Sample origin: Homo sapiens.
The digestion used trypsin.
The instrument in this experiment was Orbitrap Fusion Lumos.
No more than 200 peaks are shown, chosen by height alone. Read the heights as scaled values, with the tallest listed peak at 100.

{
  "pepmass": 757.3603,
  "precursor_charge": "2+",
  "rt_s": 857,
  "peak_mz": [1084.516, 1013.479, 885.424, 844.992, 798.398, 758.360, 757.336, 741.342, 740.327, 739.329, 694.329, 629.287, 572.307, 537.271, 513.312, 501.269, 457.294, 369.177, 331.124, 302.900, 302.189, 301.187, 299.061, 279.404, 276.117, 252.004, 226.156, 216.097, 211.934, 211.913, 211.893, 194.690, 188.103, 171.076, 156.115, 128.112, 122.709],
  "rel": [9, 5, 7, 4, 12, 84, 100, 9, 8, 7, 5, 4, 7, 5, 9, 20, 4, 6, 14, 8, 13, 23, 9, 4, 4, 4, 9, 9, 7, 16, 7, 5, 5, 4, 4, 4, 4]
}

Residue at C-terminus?
Glutamate, E.

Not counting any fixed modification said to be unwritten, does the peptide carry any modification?
None to report.

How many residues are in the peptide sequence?
Residues: 14.

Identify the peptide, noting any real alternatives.
NTDVAQSPEAPKQE (almost certain, 99%)

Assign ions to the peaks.
188.103: a2+, 216.097: b2+, 276.117: y2+, 331.124: b3+, 501.269: y4+, 572.307: y5+, 629.287: b6+, 798.398: y7+, 885.424: y8+, 1013.479: y9+, 1084.516: y10+

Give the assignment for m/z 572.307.
You are looking at y5+ at m/z 572.307, which corresponds to the last 5 residues (APKQE), charge 1+.

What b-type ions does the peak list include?
b2, b3 and b6.

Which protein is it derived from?
Ribosome-binding protein 1 (RRBP1, Q9P2E9), residues 609 to 622.